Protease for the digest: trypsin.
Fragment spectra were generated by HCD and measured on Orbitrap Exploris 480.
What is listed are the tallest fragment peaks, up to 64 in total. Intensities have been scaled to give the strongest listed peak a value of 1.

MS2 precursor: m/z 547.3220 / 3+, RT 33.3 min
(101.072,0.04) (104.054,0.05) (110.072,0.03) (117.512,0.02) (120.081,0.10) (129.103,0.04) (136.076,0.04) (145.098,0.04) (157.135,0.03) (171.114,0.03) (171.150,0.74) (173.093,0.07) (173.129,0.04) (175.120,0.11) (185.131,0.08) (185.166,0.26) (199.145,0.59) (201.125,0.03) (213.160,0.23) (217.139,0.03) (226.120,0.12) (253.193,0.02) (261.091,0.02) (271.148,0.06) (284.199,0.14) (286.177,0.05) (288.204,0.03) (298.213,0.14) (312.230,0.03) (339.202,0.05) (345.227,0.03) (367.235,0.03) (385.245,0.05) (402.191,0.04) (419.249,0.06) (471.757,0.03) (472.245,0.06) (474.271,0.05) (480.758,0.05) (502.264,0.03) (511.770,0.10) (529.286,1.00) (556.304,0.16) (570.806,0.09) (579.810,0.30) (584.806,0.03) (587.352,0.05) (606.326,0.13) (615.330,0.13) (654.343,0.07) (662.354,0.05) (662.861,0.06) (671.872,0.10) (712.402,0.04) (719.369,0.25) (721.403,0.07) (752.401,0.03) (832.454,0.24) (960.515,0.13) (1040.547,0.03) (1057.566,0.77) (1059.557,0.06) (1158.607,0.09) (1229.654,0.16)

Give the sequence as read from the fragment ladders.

The precursor is at m/z 547.3220, its charge is 3+, and its neutral mass is 1638.944 Da.

Reading the y ions from the C-terminus, with water plus a proton (19.018) as the start:
y1 175.120: +156.102 = R
y2 288.204: +113.084 = L/I
y3 419.249: +131.045 = M
y4 556.304: +137.055 = H
y5 719.369: +163.065 = Y
y6 832.454: +113.085 = L/I
y7 960.515: +128.061 = Q
y8 1057.566: +97.051 = P
y9 1158.607: +101.041 = T
y10 1229.654: +71.047 = A
Difference between MH+ and the last y ion: 410.30 = a gap (residues unknown)

Here is the b series, read from the N-terminus and starting from a proton (1.007):
b2 199.145: +198.138 = tentatively V + V
b3 298.213: +99.068 = V

Given the precursor mass, the b ion at 298.213 and the y ion at 1229.654 break bonds that are 113.09 apart: L/I

What the steps support is <198.138>VLATPQLYHMLR; they leave the rest open. Any L could be I.

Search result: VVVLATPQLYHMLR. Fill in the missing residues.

- VV: calculated 198.137, observed 198.138
The peptide's calculated mass is 1638.928 Da.

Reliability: firm, 99%
Fragment matches: y1 = 175.120 | y2 = 288.204 | y3 = 419.249 | y4 = 556.304 | y5 = 719.369 | y6 = 832.454 | y7 = 960.515 | y7++ = 480.758 | y8 = 1057.566 | y8++ = 529.286 | y9 = 1158.607 | y9++ = 579.810 | y10 = 1229.654 | y10++ = 615.330 | y11++ = 671.872 | y12++ = 721.403 | b2 = 199.145 | b3 = 298.213 | y7-NH3++ = 472.245 | y8-NH3 = 1040.547 | y9-H2O++ = 570.806 | y10-H2O++ = 606.326 | y11-H2O++ = 662.861 | y12-H2O++ = 712.402 | a2 = 171.150 | internal-AT-CO = 145.098 | internal-LA-CO = 157.135 | internal-AT = 173.093 | internal-LA = 185.131 | internal-VL-CO = 185.166 | internal-VL = 213.160 | internal-PQ = 226.120 | internal-VLA = 284.199 | internal-LAT = 286.177 | internal-VVL = 312.230 | internal-PQL = 339.202 | internal-VLAT = 385.245 | Q immonium = 101.072 | M immonium = 104.054 | H immonium = 110.072 | Y immonium = 136.076